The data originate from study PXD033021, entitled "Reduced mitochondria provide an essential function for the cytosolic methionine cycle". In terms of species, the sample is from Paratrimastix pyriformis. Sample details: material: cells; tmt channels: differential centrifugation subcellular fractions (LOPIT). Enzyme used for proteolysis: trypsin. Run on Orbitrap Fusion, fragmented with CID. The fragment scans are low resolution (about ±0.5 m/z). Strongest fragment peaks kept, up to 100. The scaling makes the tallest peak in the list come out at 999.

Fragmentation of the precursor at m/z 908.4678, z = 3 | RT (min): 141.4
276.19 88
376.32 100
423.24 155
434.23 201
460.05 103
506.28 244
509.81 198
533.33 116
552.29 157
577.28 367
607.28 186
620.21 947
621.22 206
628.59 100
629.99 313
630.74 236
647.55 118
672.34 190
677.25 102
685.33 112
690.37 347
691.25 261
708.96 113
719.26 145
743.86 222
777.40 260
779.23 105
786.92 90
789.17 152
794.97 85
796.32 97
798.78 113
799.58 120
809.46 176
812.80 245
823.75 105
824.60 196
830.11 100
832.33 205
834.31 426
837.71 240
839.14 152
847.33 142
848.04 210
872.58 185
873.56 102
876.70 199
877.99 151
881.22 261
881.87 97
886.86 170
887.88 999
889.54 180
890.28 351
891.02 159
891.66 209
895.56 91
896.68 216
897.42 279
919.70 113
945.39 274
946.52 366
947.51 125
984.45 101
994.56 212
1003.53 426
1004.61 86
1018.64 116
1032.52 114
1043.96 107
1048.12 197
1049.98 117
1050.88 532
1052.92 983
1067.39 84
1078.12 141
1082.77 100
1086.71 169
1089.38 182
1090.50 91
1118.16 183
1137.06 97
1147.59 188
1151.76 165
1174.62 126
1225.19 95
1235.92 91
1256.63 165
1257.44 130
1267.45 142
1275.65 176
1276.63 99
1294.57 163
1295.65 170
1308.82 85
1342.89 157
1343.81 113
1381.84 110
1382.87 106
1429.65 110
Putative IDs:
1) [TMT6plex]-SNFVNQVEFSPDNALLVSVGSDR, probability 90%
Formula: C116[13C]4H188N31[15N]O40; Calculated mass: 2722.3765 Da; Matched intensity: 26%; Backbone bonds with an ion: 11 of 22; Source protein: 66 kDa stress protein (PAPYR_7078, A0ABQ8UDW7); Observed mass: 2722.382 Da; Cleavage: one end was not made by the enzyme; Residues whose order the peaks leave open: S1-V4, N5-V7, P11-A14, G20-R23
Ion assignments: 434.23 (y4), 533.33 (y5), 620.21 (y6), 621.22 (y6 isotope), 677.25 (b4), 719.26 (y7), 789.17 (y15++), 832.33 (y8), 890.28 (b14++), 945.39 (y9), 946.52 (b15++), 1018.64 (b7), 1052.92 (b17++), 1147.59 (b8), 1294.57 (b9), 1342.89 (y13), 1343.81 (y13 isotope), 1381.84 (b10), 1382.87 (b10 isotope), 1429.65 (y14)